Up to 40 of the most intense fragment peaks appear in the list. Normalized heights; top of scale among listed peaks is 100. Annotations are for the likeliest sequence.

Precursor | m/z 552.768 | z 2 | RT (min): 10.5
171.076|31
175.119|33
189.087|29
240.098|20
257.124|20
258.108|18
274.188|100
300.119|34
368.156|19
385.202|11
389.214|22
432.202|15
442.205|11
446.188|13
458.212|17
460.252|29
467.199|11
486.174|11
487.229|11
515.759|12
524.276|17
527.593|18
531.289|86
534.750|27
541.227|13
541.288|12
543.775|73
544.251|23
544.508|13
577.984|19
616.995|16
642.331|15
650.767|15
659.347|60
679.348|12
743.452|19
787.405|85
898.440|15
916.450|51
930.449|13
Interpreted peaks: 175.119 = y1 +R | 274.188 = y2 +V | 389.214 = y3 +D | 460.252 = y4 +A | 531.289 = y5 +A | 659.347 = y6 +Q | 787.405 = y7 +Q | 916.450 = y8 +E | 189.087 = b2 +ST | 446.188 = b4 +EQ | 385.202 = y7-18(2+) | 898.440 = y8-18 | 171.076 = b2-18 | 300.119 = b3-18 | 544.251 = precursor-17(2+) | 240.098 = internal-EQ-18 | 257.124 = internal-QQ | 258.108 = internal-EQ
Best match: STEQQAADVR
Estimated confidence: 99%
Mods: none
Formula: C43H73N15O19
Explained intensity: 64%
Bonds covered: 8 of 9
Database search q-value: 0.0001
Organism: Toxoplasma gondii
Observed mass: 1103.521 Da

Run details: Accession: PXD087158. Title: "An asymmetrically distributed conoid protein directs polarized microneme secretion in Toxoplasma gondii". Organism(s): Toxoplasma gondii ME49. Sample details: extract: streptavidin enrichment of biotinylated proteins, in-gel tryptic digest. Digestion was done with trypsin.